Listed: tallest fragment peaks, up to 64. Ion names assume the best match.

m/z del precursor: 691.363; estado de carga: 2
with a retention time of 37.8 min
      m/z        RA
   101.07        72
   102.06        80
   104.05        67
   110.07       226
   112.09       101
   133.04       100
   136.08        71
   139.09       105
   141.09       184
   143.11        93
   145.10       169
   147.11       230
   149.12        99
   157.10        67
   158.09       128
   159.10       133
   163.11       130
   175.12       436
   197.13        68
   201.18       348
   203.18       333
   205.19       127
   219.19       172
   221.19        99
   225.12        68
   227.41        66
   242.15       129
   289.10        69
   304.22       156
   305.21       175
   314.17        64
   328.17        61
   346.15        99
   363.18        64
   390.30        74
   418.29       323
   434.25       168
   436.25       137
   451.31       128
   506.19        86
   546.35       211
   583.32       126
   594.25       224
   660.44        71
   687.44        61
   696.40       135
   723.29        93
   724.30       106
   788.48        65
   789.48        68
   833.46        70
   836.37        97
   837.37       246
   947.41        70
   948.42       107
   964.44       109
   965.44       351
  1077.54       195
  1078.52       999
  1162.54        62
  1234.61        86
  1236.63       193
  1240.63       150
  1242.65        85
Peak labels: imm(Q) (101.07); imm(E) (102.06); imm(M) (104.05); imm(R-NH3) (112.09); imm(C(cam)) (133.04); y1-NH3 (158.09); y1 (175.12); internal-AC(+57.02)G (289.10); internal-LEA (314.17); y3-NH3 (346.15); y3 (363.18); a1 (390.30); b1 (418.29); y4-NH3 (506.19); b2 (546.35); y5 (594.25); y6 (723.29); b4 (788.48); y7 (836.37); y8-NH3 (947.41); y8 (964.44)
Peptide candidates:
* (+304.21)-LQLEAC(+57.02)GMR	0.99
Bonds covered: 6 of 8
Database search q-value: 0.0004
Precursor neutral mass: 1380.711 Da

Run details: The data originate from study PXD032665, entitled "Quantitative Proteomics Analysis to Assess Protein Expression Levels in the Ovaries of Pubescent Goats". Taxon: Capra hircus. Recorded for this sample: strain: Anhui white goat; material: ovary; itraq mix: prepubertal and pubertal ovaries. The digestion used trypsin. The instrument was Q Exactive HF.